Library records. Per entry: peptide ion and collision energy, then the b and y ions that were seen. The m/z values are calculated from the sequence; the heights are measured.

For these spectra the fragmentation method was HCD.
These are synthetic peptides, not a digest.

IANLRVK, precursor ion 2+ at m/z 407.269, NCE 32
147.113 30 y1
185.128 150 b2
246.181 10 y2
299.171 30 b3
315.208 40 y5^2
350.727 120 y6^2
402.282 60 y3
515.366 110 y4
568.357 30 b5
629.409 689 y5
667.425 20 b6
700.446 999 y6

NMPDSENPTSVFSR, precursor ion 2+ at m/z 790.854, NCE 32
175.119 230 y1
246.091 90 b2
262.151 90 y2
343.143 20 b3
397.214 30 y7^2
409.219 160 y3
508.288 80 y4
545.202 20 b5
595.320 110 y5
668.312 679 y12^2
696.367 90 y6
733.833 50 y13^2
793.420 999 y7
907.463 430 y8
1036.506 130 y9
1123.538 310 y10
1238.565 170 y11
1335.618 749 y12

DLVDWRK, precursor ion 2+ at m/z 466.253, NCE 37
147.113 20 y1
229.118 300 b2
302.664 30 y4^2
303.214 40 y2
328.187 10 b3
352.198 50 y5^2
489.293 999 y3
604.320 460 y4
703.389 340 y5

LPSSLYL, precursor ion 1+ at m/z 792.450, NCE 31
211.144 230 b2
295.165 240 y2
298.176 250 b3
385.208 999 b4
498.292 410 b5
661.356 280 b6
679.366 340 y6

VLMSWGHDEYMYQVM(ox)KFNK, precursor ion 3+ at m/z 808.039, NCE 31
147.113 204 y1
213.160 999 b2
261.156 250 y2
344.200 45 b3
408.224 227 y3
528.234 45 b9^2
536.319 227 y4
537.276 45 y8^2
683.354 250 y5
782.423 318 y6
806.363 45 y12^2
874.892 136 y13^2
903.403 250 y14^2
910.482 204 y7
926.419 45 b8
996.443 182 y15^2
1007.947 136 b16^2
1039.959 182 y16^2
1055.462 159 b9
1105.479 386 y17^2
1162.021 45 y18^2
1204.585 45 y9
1218.525 272 b10
1349.565 159 b11

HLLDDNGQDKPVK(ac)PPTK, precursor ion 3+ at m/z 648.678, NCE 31
147.113 60 y1
248.160 20 y2
251.150 639 b2
345.213 90 y3
364.234 80 b3
383.180 50 b7^2
404.750 140 y7^2
442.266 939 y4
468.797 90 y8^2
479.261 90 b4
594.288 130 b5
612.372 140 y5
618.851 20 y11^2
666.831 50 b12^2
675.872 160 y12^2
708.331 90 b6
711.440 50 y6
733.386 130 y13^2
751.884 110 b13^2
765.353 80 b7
790.899 160 y14^2
808.493 999 y7
847.441 769 y15^2
893.411 130 b8
899.460 20 b16^2
903.983 290 y16^2
936.588 70 y8
1008.438 280 b9
1051.615 80 y9
1136.533 40 b10

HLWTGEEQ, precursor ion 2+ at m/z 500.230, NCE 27
147.076 999 y1
251.150 330 b2
276.119 180 y2
437.230 160 b3
538.277 230 b4
595.299 310 b5
724.341 689 b6
853.384 519 b7

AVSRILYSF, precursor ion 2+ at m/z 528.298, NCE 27
166.086 729 y1
171.113 140 b2
253.118 989 y2
320.711 30 b6^2
402.242 30 b7^2
414.246 60 b4
416.182 160 y3
445.758 50 b8^2
527.330 110 b5
640.414 729 b6
798.451 20 y6
803.477 999 b7
885.483 500 y7
890.509 539 b8
984.551 10 y8

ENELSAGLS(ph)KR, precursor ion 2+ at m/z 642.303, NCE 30
175.119 250 y1
244.093 430 b2
303.214 370 y2
373.135 999 b3
456.239 80 y8^2
470.212 140 y3
486.219 120 b4
520.760 90 y9^2
555.247 210 b10^2
577.782 80 y10^2
640.318 440 y5
711.355 410 y6
798.387 999 y7
911.471 420 y8
1040.514 150 y9

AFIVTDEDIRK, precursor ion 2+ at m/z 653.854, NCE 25
147.113 30 y1
219.113 539 b2
303.214 60 y2
332.197 759 b3
416.298 180 y3
431.265 200 b4
438.725 60 y7^2
488.259 330 y8^2
531.325 60 y4
532.313 80 b5
544.801 739 y9^2
580.801 20 b10^2
618.335 140 y10^2
647.340 60 b6
660.367 220 y5
775.394 300 y6
776.383 80 b7
876.442 999 y7
891.409 50 b8
975.511 739 y8
1088.595 210 y9
1160.595 30 b10

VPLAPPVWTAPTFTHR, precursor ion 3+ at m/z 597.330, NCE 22
197.128 130 b2
310.213 100 b3
379.701 589 y6^2
381.250 190 b4
415.219 150 y7^2
558.783 100 y9^2
560.294 80 y4
674.424 160 b7
705.370 999 y12^2
740.888 190 y13^2
758.394 979 y6
797.430 300 y14^2
829.432 120 y7
930.479 80 y8
1032.588 120 b10

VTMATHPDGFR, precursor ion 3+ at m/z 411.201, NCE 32
175.119 90 y1
201.123 120 b2
296.148 60 y5^2
364.677 240 y6^2
379.209 460 y3
415.201 60 y7^2
450.720 130 y8^2
494.236 80 y4
516.240 120 y9^2
566.764 70 y10^2
591.289 999 y5
728.347 140 y6
829.395 100 y7
900.432 130 y8

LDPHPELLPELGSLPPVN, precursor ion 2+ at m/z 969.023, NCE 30
329.182 60 y3
426.235 999 y4
463.230 20 b4
539.319 20 y5
656.351 10 b12^2
802.409 30 b7
804.935 10 b15^2
915.493 130 b8
1022.552 20 y10
1141.589 20 b10
1254.673 20 b11
1311.694 10 b12
1398.726 40 b13
1511.810 170 b14

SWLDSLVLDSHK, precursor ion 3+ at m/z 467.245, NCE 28
147.113 40 y1
274.119 619 b2
284.172 80 y2
300.161 100 y5^2
349.695 70 y6^2
371.204 220 y3
387.203 50 b3
406.237 40 y7^2
449.753 210 y8^2
486.231 380 y4
502.230 50 b4
507.267 220 y9^2
563.809 619 y10^2
589.262 90 b5
599.315 999 y5
656.848 30 y11^2
698.383 599 y6
702.346 60 b6
801.414 10 b7
811.467 100 y7
898.499 240 y8
1013.526 170 y9